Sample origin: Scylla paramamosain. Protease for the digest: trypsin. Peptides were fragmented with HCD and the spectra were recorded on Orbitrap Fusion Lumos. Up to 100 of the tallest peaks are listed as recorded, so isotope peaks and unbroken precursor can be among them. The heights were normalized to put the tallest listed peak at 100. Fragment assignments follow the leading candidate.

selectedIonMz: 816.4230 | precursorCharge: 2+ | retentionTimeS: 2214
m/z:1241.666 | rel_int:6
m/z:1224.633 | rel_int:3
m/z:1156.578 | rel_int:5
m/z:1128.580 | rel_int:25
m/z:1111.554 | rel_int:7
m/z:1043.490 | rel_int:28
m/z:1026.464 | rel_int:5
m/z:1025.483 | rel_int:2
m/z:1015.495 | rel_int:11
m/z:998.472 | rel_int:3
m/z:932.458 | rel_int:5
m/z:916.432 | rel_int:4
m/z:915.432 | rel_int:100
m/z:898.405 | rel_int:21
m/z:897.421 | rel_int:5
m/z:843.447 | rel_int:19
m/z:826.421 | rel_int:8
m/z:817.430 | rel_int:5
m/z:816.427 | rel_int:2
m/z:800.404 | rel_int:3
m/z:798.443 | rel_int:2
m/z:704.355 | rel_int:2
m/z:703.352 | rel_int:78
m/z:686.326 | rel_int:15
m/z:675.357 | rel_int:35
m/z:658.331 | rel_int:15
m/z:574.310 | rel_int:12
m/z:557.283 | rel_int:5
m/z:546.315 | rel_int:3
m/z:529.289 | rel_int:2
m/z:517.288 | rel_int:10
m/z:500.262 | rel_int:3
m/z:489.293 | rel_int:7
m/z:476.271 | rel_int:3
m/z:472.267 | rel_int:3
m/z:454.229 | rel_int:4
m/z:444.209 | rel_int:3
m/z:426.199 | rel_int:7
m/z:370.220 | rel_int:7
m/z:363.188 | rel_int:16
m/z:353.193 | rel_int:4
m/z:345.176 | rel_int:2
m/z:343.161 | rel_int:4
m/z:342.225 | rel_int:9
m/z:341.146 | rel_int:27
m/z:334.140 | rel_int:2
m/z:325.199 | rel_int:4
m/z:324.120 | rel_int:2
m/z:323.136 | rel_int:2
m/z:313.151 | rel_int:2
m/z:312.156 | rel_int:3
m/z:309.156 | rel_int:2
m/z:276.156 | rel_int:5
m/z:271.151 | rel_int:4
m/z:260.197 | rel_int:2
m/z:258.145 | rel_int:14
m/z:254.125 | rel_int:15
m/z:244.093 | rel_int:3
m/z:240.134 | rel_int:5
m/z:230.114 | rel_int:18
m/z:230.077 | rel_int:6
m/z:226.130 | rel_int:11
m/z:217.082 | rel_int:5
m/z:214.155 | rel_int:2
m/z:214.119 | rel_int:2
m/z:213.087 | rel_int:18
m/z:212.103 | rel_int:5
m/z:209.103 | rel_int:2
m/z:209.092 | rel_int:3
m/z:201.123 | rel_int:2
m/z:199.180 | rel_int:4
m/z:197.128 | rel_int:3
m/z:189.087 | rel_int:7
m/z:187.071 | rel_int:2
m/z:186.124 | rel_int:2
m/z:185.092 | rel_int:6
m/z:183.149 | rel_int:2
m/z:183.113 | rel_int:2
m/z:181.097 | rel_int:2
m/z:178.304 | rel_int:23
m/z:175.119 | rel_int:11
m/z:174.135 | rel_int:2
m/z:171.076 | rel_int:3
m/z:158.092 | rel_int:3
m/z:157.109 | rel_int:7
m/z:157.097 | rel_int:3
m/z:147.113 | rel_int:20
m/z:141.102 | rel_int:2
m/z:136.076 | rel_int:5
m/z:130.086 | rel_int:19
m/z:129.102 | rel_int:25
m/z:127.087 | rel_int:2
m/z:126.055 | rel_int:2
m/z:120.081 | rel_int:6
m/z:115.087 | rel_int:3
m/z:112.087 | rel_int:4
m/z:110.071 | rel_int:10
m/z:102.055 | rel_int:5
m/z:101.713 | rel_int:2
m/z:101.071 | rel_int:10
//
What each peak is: 147.11 y1 +K, 276.16 y2 +E, 363.19 y3 +S, 476.27 y4 +I, 271.15 b2 +RN, 370.22 b3 +V, 517.29 b4 +F, 574.31 b5 +G, 703.35 b6 +E, 800.40 b7 +P, 915.43 b8 +D, 1043.49 b9 +Q, 1156.58 b10 +L, 129.10 y1-18, 130.09 y1-17, 258.15 y2-18, 345.18 y3-18, 254.13 b2-17, 353.19 b3-17, 500.26 b4-17, 557.28 b5-17, 686.33 b6-17, 897.42 b8-18, 898.41 b8-17, 1025.48 b9-18, 1026.46 b9-17, 342.23 a3, 489.29 a4, 546.32 a5, 675.36 a6, 1015.50 a9, 1128.58 a10, 816.43 parent^2+, 183.11 internal-IS-18, 185.09 internal-PD-28, 186.12 internal-NV-28, 187.07 internal-GE, 189.09 internal-SE-28, 201.12 internal-IS, 213.09 internal-PD, 214.12 internal-NV, 217.08 internal-SE, 244.09 internal-DQ, 334.14 internal-FGE, 341.15 internal-PDQ, 454.23 internal-PDQL, 101.07 imm Q, 102.06 imm E, 112.09 imm R-17, 120.08 imm F, 704.36 b6 isotope, 916.43 b8 isotope
Matches: {"RNVFGEPDQLISEK": "99%"}
Molecular formula: C71H114N20O24; Matched intensity: 72%; Residues whose order the peaks leave open: R1-N2